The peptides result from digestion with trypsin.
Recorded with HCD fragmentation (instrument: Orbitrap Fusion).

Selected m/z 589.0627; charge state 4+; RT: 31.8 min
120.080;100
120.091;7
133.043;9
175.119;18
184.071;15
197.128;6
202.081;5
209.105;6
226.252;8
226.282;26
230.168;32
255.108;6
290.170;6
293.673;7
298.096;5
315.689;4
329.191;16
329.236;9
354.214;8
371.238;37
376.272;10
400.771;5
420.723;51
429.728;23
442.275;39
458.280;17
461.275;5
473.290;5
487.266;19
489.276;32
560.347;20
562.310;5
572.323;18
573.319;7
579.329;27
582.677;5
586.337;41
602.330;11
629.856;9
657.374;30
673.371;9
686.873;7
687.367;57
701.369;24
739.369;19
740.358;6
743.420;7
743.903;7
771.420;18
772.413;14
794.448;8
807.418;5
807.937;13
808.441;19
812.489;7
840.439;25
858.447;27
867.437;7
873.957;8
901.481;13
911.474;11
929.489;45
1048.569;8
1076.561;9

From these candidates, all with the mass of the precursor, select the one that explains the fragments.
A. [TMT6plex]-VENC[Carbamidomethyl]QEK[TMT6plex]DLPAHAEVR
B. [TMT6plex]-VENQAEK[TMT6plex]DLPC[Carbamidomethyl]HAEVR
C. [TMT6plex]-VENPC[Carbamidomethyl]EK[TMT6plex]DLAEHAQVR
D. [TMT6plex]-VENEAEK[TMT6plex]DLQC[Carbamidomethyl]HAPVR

[TMT6plex]-VENEAEK[TMT6plex]DLQC[Carbamidomethyl]HAPVR, labeled D. b and y ions matched to peaks: 4 for A, 7 for B, 7 for C and 16 for D.

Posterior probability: 0.99
Labelled peaks: 175.119 y1, 371.238 y3, 442.275 y4, 579.329 y5, 290.170 y5++, 739.369 y6, 867.437 y7, 329.236 b1, 458.280 b2, 572.323 b3, 701.369 b4, 772.413 b5, 629.856 b7++, 687.367 b8++, 743.903 b9++, 807.937 b10++, 354.214 y3-NH3, 562.310 y5-NH3, 673.371 a4, 602.330 EK[TMT6plex]D internal, 133.043 immonium C(cam), 230.168 cleaved tag, 808.441 b10++ iso1